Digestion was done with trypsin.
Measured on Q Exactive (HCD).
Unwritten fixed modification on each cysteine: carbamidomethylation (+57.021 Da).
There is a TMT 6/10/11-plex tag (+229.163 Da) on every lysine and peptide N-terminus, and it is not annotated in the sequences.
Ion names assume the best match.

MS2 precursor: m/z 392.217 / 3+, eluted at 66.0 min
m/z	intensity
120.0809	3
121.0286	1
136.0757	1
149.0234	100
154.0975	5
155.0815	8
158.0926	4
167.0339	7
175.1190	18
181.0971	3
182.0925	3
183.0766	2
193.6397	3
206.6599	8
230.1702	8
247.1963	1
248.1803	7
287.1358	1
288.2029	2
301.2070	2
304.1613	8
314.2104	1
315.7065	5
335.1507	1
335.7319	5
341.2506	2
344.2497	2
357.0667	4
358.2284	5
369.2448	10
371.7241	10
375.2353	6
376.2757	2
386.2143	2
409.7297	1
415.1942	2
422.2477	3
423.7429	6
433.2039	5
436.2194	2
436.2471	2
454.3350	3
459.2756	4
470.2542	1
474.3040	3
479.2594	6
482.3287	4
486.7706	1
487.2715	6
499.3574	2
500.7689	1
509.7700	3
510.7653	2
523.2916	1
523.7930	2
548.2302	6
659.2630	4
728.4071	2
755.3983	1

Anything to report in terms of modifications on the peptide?
None.

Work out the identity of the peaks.
175.1190 -> y1 | 371.7241 -> b4^2 | 304.1613 -> y2 | 230.1702 -> whole tag | 548.2302 -> y4 | 433.2039 -> y3 | 659.2630 -> y5-NH3 | 158.0926 -> y1-NH3 | 482.3287 -> b2-NH3 | 193.6397 -> b1^2 | 499.3574 -> b2 | 415.1942 -> y3-H2O | 436.2471 -> b5^2 | 386.2143 -> precursor-H2O^3 | 287.1358 -> y2-NH3 | 314.2104 -> b3^2 | 500.7689 -> b6^2

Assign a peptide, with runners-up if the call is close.
RLQDEER (99%)